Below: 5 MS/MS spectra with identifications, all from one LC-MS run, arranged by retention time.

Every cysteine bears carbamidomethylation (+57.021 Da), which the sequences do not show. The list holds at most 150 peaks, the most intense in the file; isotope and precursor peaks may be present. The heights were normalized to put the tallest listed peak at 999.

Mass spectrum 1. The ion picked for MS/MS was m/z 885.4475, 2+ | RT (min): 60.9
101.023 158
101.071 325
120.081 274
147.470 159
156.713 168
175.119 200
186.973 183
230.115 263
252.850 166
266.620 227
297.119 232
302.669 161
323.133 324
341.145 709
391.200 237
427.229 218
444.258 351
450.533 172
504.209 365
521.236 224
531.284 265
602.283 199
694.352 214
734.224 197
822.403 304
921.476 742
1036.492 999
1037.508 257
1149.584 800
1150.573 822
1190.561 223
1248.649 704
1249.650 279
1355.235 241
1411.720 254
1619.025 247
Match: QTQYVLDVQYSPTAR with an M+1 precursor, 0.90
PTMs: none
Protein: Cell adhesion molecule 4 (CADM4, Q8NFZ8)
Residues: 213-227
Residues the ladder does not order: Q1-T2, P12-A14
Annotation:
101.071 → a1
175.119 → y1
230.115 → b2
341.145 → b3-NH3
391.200 → int QYV
427.229 → y4-NH3
444.258 → y4
504.209 → b4-NH3
521.236 → b4
531.284 → y5
602.283 → b5-H2O
694.352 → y6
822.403 → y7
921.476 → y8
1036.492 → y9
1149.584 → y10
1248.649 → y11
1249.650 → y11 iso1
1411.720 → y12

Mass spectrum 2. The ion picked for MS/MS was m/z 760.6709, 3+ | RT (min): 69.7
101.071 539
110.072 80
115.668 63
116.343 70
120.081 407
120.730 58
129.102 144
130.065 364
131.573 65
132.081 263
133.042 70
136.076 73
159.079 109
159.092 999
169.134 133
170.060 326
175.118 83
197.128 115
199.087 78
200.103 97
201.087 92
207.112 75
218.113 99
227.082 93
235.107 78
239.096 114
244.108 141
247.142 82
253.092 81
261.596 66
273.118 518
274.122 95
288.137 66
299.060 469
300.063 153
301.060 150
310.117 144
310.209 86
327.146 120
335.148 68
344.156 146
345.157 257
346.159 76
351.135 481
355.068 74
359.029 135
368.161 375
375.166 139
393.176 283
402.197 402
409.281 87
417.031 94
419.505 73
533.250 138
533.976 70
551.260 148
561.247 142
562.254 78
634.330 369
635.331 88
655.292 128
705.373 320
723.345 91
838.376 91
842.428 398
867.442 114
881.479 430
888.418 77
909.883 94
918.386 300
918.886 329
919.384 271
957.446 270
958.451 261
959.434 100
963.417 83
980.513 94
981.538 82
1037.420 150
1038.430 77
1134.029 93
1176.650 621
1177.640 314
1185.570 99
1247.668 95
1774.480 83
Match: WGTVCDDNFNIDHASVICR with an M+1 precursor, 0.90
PTMs: only the fixed ones
Protein: Scavenger receptor cysteine-rich type 1 protein M130 (CD163, Q86VB7)
Residues: 180-198
Residues the ladder does not order: W1-G2, N8-I11, S15-I17
Annotation:
110.072 → immonium H
120.081 → immonium F
133.042 → immonium C(cam)
159.092 → immonium W
175.118 → y1
244.108 → b2
327.146 → b3-H2O
335.148 → y2
345.157 → b3
346.159 → b3 iso1
634.330 → y5
635.331 → y5 iso1
705.373 → y6
723.345 → y12++
838.376 → y14++
842.428 → y7
909.883 → y15-NH3++
918.386 → y15++
918.886 → y15++ iso1
919.384 → y15++ iso2
957.446 → y8
958.451 → y8 iso1

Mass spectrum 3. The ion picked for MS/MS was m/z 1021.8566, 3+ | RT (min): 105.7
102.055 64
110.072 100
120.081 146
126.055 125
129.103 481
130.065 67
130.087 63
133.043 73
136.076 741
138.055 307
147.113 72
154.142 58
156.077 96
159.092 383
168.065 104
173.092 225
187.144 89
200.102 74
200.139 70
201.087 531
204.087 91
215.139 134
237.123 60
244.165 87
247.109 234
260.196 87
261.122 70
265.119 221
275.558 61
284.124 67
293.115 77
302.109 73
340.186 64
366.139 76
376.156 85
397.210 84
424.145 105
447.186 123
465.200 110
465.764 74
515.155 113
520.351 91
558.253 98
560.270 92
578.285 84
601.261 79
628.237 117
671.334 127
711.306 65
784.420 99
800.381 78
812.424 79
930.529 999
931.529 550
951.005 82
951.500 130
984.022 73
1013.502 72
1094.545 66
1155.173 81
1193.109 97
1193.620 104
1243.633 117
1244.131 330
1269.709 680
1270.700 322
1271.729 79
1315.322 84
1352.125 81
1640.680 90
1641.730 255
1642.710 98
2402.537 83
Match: AEYTLTAQAVDWETSKPLEPPSEFIIK, 0.90
PTMs: none
Precursor mass error: -0.3 ppm
Protein: Cadherin-8 (CDH8, P55286)
Residues: 130-156
Residues the ladder does not order: A1-E2, Y3-T4, A7-D11, W12-K16, P17-E19, P20-E23
Annotation:
102.055 → immonium E
120.081 → immonium F
129.103 → y1-H2O
130.087 → y1-NH3
136.076 → immonium Y
147.113 → y1
159.092 → immonium W
173.092 → a2
187.144 → y3++
200.102 → int AQ
201.087 → b2
215.139 → int TL
237.123 → int YT-CO
247.109 → int YT-H2O
260.196 → y2
265.119 → int YT
293.115 → int EY
340.186 → int PLE
447.186 → b4-H2O
465.200 → b4
465.764 → y8++
520.351 → y4
558.253 → int PPSEF
560.270 → b5-H2O
578.285 → b5
930.529 → y8
931.529 → y8 iso1
951.005 → y16++
951.500 → y16++ iso1
1193.109 → y21++
1193.620 → y21++ iso1
1243.633 → y22++
1244.131 → y22++ iso1
1269.709 → y11

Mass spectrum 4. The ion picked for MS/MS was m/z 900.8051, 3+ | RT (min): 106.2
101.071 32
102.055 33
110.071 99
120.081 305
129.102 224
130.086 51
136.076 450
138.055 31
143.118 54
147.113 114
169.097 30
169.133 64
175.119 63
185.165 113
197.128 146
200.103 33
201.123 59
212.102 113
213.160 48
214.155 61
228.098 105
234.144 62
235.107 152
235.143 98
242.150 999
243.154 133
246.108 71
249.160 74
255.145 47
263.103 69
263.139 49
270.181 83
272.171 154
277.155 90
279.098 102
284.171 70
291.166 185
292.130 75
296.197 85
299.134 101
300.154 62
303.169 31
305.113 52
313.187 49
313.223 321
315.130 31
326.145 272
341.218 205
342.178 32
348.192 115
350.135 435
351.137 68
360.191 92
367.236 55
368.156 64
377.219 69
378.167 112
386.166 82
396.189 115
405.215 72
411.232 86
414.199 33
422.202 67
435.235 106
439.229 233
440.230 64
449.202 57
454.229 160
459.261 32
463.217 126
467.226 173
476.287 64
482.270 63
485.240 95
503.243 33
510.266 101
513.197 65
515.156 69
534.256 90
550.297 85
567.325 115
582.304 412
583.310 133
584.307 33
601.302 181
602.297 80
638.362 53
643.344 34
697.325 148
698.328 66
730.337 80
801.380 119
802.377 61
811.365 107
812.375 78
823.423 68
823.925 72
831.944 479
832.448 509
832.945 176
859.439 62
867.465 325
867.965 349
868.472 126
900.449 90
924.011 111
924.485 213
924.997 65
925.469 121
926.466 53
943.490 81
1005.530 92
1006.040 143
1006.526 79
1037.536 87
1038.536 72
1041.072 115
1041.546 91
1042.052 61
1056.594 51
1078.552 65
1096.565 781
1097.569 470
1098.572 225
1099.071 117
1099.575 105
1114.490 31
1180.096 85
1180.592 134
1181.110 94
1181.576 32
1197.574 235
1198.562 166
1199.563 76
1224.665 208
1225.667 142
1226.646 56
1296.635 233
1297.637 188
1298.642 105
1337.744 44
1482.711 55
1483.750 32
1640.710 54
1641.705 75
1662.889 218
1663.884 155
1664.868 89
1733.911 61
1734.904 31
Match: AGLVYDAYLAPNNLKPVVAEFYGSK with an M+1 precursor, 0.90
PTMs: none
Protein: Serotransferrin (TF, P02787)
Residues: 83-107
Residues the ladder does not order: A1-L3, Y5-D6, P11-N13, P16-V18
Annotation:
101.071 → a2
102.055 → immonium E
120.081 → immonium F
129.102 → y1-H2O
130.086 → y1-NH3
136.076 → immonium Y
147.113 → y1
169.097 → int AP
169.133 → int PV-CO
185.165 → int LV-CO
197.128 → int PV
212.102 → int PN
213.160 → int LV
214.155 → a3
234.144 → y2
235.107 → int AY
235.143 → int VY-CO
242.150 → b3
243.154 → b3 iso1
249.160 → int YL-CO
263.139 → int VY
270.181 → int GLV
277.155 → int YL
279.098 → int YD
291.166 → y3
296.197 → int PVV
300.154 → int VAE
313.223 → a4
326.145 → int PNN
341.218 → b4
342.178 → int NNL
348.192 → int AYL
350.135 → int YDA
351.137 → int YDA iso1
367.236 → int PVVA
378.167 → int VYD
439.229 → int PNNL
440.230 → int PNNL iso1
449.202 → int VYDA
454.229 → y4
463.217 → int DAYL
513.197 → int YDAY
567.325 → int PNNLK
601.302 → y5
643.344 → int PVVAEF
730.337 → y6
801.380 → y7
802.377 → y7 iso1
823.423 → y15-NH3++
823.925 → y15-NH3++ iso1
831.944 → y15++
832.448 → y15++ iso1
832.945 → y15++ iso2
867.465 → y16++
867.965 → y16++ iso1
868.472 → y16++ iso2
924.011 → y17++
1005.530 → y18++
1006.040 → y18++ iso1
1037.536 → b10
1038.536 → b10 iso1
1041.072 → y19++
1041.546 → b20-NH3++
1042.052 → b20-NH3++ iso1
1078.552 → y10-H2O
1096.565 → y10
1097.569 → y10 iso1
1098.572 → y10 iso2
1099.575 → y10 iso3
1180.096 → y21++
1180.592 → y21++ iso1
1224.665 → y11
1225.667 → y11 iso1
1337.744 → y12
1662.889 → y15
1663.884 → y15 iso1
1733.911 → y16
1734.904 → y16 iso1

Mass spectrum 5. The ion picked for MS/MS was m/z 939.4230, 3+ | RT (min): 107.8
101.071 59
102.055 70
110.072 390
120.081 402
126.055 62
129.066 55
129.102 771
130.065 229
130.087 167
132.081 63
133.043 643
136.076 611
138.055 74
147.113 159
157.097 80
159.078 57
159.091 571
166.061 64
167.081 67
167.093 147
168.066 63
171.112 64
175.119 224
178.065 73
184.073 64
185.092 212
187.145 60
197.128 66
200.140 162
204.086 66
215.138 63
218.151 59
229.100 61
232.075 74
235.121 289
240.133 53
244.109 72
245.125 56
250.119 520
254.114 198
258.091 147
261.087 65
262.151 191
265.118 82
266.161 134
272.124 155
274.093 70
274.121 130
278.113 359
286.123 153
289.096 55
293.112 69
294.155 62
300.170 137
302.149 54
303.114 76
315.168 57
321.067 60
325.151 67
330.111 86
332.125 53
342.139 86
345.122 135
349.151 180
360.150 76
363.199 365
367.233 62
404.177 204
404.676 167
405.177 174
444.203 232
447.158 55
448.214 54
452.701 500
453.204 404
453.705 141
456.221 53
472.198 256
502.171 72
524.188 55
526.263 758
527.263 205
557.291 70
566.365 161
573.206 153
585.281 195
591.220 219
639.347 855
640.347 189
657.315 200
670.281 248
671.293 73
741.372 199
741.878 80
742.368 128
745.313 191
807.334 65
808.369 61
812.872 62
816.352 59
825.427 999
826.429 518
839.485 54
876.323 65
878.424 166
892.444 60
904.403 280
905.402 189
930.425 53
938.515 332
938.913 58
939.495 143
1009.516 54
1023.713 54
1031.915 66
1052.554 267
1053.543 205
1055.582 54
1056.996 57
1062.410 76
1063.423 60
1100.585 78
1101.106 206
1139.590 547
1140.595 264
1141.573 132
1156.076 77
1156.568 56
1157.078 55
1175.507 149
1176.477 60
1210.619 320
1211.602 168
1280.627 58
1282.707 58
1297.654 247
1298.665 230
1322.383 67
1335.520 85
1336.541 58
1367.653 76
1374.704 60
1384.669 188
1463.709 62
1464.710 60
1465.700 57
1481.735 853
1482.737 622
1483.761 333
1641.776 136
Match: GSSGACAPMGWLCPSSASNLWLYTSR, 0.99
PTMs: only the fixed ones
Precursor mass error: -1.6 ppm
Protein: Cadherin EGF LAG seven-pass G-type receptor 2 (CELSR2, Q9HCU4)
Residues: 46-71
Residues the ladder does not order: G1-A5, C6-A7, P8-G10, N19-L20
Annotation:
101.071 → int GA-CO
129.066 → int GA
133.043 → immonium C(cam)
136.076 → immonium Y
157.097 → int PS-CO
159.078 → int SA
159.091 → immonium W
167.081 → int PS-H2O
175.119 → y1
185.092 → int PS
229.100 → int PM
232.075 → int AC
244.109 → int GW
245.125 → y2-NH3
254.114 → int PSS-H2O
258.091 → int CP
262.151 → y2
265.118 → int YT
272.124 → int PSS
274.121 → int LC
286.123 → int PMG
289.096 → int GAC
300.170 → int WL
303.114 → int ACA
315.168 → int SNL
342.139 → b5-H2O
345.122 → int CPS
360.150 → b5
363.199 → y3
472.198 → int PMGW
502.171 → b6-H2O
526.263 → y4
527.263 → y4 iso1
573.206 → b7-H2O
585.281 → int PMGWL
591.220 → b7
639.347 → y5
640.347 → y5 iso1
741.372 → y13++
741.878 → y13++ iso1
745.313 → int PMGWLC
812.872 → y14-NH3++
825.427 → y6
826.429 → y6 iso1
876.323 → b10
1052.554 → y8
1062.410 → b11
1139.590 → y9
1140.595 → y9 iso1
1175.507 → b12
1210.619 → y10
1280.627 → y11-NH3
1297.654 → y11
1298.665 → y11 iso1
1335.520 → b13
1367.653 → y12-NH3
1384.669 → y12
1463.709 → y13-H2O
1464.710 → y13-H2O iso1
1481.735 → y13
1482.737 → y13 iso1
1641.776 → y14

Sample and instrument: The biological material was derived from Homo sapiens. Fragmentation was done with HCD.